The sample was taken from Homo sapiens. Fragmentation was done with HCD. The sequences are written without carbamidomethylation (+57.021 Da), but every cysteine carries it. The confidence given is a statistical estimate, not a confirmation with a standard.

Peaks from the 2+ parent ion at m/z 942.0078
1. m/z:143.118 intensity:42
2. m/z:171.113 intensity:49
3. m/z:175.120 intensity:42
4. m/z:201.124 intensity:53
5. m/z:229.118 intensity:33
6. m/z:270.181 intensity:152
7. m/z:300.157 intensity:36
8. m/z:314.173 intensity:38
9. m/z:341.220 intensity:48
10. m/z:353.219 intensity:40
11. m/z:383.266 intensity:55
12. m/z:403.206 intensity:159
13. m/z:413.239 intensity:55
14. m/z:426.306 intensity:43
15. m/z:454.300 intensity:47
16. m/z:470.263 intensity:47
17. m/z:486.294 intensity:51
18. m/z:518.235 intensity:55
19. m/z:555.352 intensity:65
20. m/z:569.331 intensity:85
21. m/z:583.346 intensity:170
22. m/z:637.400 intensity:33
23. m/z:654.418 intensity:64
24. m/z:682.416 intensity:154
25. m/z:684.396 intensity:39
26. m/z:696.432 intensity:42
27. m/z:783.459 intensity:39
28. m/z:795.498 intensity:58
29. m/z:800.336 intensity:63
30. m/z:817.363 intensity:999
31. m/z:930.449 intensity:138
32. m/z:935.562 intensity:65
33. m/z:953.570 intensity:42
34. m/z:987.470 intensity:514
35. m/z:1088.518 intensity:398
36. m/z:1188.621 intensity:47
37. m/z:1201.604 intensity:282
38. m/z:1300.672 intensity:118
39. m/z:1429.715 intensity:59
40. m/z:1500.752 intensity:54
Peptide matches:
1) GIVLAEVLTGIPAMDNNR (0.99)
Elemental formula: C81H139N23O26S
Precursor error: +1.5 ppm
Matched intensity: 90%
Bonds covered: 13 of 17
Protein match: Interleukin-1 receptor-associated kinase-like 2 (IRAK2, O43187)
Order taken from the database: G1-I2, P12-M14
Interpreted peaks: 143.118 -> a2, 171.113 -> b2, 175.120 -> y1, 201.124 -> internal-EV-CO, 229.118 -> internal-EV, 270.181 -> b3, 300.157 -> internal-AEV, 314.173 -> internal-LAE, 383.266 -> b4, 403.206 -> y3, 413.239 -> internal-VLAE, 426.306 -> a5, 454.300 -> b5, 518.235 -> y4, 555.352 -> a6, 583.346 -> b6, 654.418 -> a7, 682.416 -> b7, 795.498 -> b8, 800.336 -> y7-NH3, 817.363 -> y7, 930.449 -> y8, 935.562 -> b10-H2O, 953.570 -> b10, 987.470 -> y9, 1088.518 -> y10, 1201.604 -> y11, 1300.672 -> y12, 1429.715 -> y13, 1500.752 -> y14